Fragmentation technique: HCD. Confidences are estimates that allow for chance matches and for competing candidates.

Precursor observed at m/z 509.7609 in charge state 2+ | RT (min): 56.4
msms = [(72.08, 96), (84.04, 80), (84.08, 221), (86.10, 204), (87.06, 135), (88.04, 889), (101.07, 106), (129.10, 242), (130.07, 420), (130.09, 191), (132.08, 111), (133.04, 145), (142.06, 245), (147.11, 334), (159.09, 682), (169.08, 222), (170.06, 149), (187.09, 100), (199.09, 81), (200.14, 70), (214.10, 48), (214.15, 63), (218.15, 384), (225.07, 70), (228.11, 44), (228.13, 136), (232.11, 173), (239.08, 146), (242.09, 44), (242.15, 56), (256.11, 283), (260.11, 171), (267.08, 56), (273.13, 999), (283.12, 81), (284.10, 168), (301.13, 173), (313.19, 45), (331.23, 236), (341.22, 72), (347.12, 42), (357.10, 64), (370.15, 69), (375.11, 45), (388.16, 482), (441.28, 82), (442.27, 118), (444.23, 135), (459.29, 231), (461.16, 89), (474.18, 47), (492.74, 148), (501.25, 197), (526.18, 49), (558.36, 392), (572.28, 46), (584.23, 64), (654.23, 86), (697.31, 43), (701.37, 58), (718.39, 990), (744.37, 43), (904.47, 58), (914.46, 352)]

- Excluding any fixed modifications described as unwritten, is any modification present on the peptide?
  Yes, list carbamidomethylation on C3.

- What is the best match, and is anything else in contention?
  NWC(cam)VQIAK
Estimated confidence: near certain
Runners-up: -

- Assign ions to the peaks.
  y1+ 147.11
y2+ 218.15
y3+ 331.23
y4+ 459.29
y5+ 558.36
y6+ 718.39
y7+ 904.47
b2+ 301.13
b3+ 461.16
y1-H2O+ 129.10
y1-NH3+ 130.09
y2-H2O+ 200.14
y4-H2O+ 441.28
y4-NH3+ 442.27
y6-NH3+ 701.37
y7-NH3++ 444.23
b2-H2O+ 283.12
b2-NH3+ 284.10
a1+ 87.06
a2+ 273.13
p-NH3++ 501.25
int QI-CO 214.15
int VQ 228.13
int C(cam)V-CO 232.11
int QI 242.15
int C(cam)V 260.11
int QIA 313.19
int VQI 341.22
int WC(cam) 347.12
int C(cam)VQ 388.16
immonium V 72.08
immonium Q-NH3 84.04
immonium K-NH3 84.08
immonium L/I 86.10
immonium Q 101.07
immonium C(cam) 133.04
immonium W 159.09